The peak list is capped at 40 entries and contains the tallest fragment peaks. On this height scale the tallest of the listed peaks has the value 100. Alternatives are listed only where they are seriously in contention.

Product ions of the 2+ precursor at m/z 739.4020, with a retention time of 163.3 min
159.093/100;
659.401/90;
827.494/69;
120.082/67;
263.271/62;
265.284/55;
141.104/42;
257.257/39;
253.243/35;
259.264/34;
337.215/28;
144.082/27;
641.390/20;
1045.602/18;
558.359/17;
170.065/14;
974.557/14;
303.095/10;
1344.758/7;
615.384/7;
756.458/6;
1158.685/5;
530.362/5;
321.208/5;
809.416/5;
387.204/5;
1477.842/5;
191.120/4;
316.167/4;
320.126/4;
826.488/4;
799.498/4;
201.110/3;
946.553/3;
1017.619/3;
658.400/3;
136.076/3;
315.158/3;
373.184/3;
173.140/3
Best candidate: (+304.21)-GPVTPAFALWD
Confidence: very high
Runners-up: none close
Chemical formula: C65[13C]7H105N13[15N]2O18; Theoretical neutral mass: 1476.7938 Da; Bonds covered: 8 of 10; Specificity: one end was not made by the enzyme
Fragment matches:
* 120.08 = immonium F
* 159.09 = immonium W
* 316.17 = PAF internal
* 320.13 = y2
* 387.20 = PAFA internal
* 530.36 = a3
* 558.36 = b3
* 641.39 = b4-H2O
* 659.40 = b4
* 756.46 = b5
* 799.50 = a6
* 827.49 = b6
* 974.56 = b7
* 1045.60 = b8
* 1158.69 = b9
* 1344.76 = b10

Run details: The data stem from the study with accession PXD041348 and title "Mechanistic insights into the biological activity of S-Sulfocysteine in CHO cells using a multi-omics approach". Derived from Cricetulus griseus. Cell pellets lysed in RIPA, reduced/alkylated, on-bead trypsin digestion (KingFisher), TMTpro 16plex labeling, mixed, high-pH reversed-phase fractionation; nanoLC on Aurora C18 column with timsTOF Pro in DDA-PASEF positive mode. Recorded for this sample: run type: fraction series; strain: CHO-K1 GS; material: cells; extract: tryptic peptides, high pH reversed-phase fraction; fraction: fraction 3. Digestion was done with trypsin. Which instrument? timsTOF Pro.